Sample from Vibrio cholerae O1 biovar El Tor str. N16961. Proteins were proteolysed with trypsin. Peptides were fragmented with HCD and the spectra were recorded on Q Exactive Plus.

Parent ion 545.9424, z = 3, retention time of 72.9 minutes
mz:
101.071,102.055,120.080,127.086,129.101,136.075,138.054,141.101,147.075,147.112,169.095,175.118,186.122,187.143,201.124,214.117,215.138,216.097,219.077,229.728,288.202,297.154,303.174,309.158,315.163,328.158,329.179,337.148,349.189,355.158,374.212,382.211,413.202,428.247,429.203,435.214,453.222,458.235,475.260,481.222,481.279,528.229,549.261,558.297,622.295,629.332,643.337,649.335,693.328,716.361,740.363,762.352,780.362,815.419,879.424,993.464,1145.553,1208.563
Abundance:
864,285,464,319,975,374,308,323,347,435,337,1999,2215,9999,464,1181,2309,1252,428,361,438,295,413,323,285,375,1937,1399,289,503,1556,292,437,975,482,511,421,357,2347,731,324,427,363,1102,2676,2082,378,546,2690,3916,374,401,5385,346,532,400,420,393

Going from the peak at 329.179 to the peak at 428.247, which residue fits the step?
The distance between the peaks is 99.068, which fits the residue mass of valine (V), 99.068.

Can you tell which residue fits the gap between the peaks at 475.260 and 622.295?
Gap 147.035: methionine (M) with oxidation, residue mass 147.035.

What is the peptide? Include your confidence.
TINVNTNVSAM[+15.9949]TAQR, 99%

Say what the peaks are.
{"101.071": "Imm-Q", "175.118": "y1", "186.122": "int. NV-28", "187.143": "a2", "214.117": "int. NV", "215.138": "b2", "216.097": "int. NT", "219.077": "int. AM[+15.9949]", "297.154": "int. VNT-18", "303.174": "y2", "315.163": "int. VNT", "328.158": "int. NVN", "329.179": "b3", "374.212": "y3", "428.247": "b4", "429.203": "int. NVNT", "458.235": "y4-17", "475.260": "y4", "558.297": "y5-64", "622.295": "y5", "629.332": "y6-64", "643.337": "b6", "693.328": "y6", "716.361": "y7-64", "740.363": "b7-17", "762.352": "y7-18", "780.362": "y7", "879.424": "y8", "993.464": "y9", "1208.563": "y11"}

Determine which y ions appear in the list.
y1, y2, y3, y4, y5, y6, y7, y8, y9 and y11.